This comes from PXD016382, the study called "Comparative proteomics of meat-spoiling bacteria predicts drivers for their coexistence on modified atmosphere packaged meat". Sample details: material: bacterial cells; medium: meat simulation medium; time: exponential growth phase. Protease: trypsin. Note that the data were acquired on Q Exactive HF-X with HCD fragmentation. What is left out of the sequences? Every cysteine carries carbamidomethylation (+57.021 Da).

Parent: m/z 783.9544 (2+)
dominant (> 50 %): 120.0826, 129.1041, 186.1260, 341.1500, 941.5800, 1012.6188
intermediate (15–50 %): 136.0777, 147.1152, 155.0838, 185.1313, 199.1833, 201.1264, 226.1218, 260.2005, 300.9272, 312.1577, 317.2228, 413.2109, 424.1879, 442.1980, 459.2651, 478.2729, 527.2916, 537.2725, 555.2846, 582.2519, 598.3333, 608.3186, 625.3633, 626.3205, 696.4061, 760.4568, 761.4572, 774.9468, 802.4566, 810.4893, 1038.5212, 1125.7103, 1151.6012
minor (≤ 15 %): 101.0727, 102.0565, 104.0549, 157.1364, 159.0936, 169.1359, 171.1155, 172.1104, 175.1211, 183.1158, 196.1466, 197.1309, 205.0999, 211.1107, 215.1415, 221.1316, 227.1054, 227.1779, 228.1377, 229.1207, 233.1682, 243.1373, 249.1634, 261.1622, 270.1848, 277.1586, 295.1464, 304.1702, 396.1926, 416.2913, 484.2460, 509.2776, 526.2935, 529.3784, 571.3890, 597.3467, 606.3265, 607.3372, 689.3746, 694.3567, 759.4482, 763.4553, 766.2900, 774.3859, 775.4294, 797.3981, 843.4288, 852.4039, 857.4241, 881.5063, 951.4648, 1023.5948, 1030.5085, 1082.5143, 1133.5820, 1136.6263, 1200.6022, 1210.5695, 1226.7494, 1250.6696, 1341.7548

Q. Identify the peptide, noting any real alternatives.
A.
  PGADTIAPSLDLVGKI | 0.99

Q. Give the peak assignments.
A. b2 at 155.0838, b3 at 226.1218, y2 at 260.2005, LVG internal at 270.1848, y3 at 317.2228, b4 at 341.1500, PSLD internal at 413.2109, y4 at 416.2913, b5-H2O at 424.1879, b5 at 442.1980, PSLDL internal at 526.2935, a6 at 527.2916, y5 at 529.3784, b6-H2O at 537.2725, b6 at 555.2846, b7-H2O at 608.3186, PSLDLV internal at 625.3633, b7 at 626.3205, precursor-H2O++ at 774.9468, precursor-NH3++ at 775.4294, y9 at 941.5800, y10 at 1012.6188, b11 at 1038.5212, y11 at 1125.7103, b12 at 1151.6012, y12 at 1226.7494, b13 at 1250.6696

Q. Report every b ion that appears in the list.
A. b2, b3, b4, b5, b6, b7, b11, b12 and b13.

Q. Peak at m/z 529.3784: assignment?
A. Ion: y5. m/z: 529.3784. Corresponds to the last 5 residues (LVGKI), charge 1+.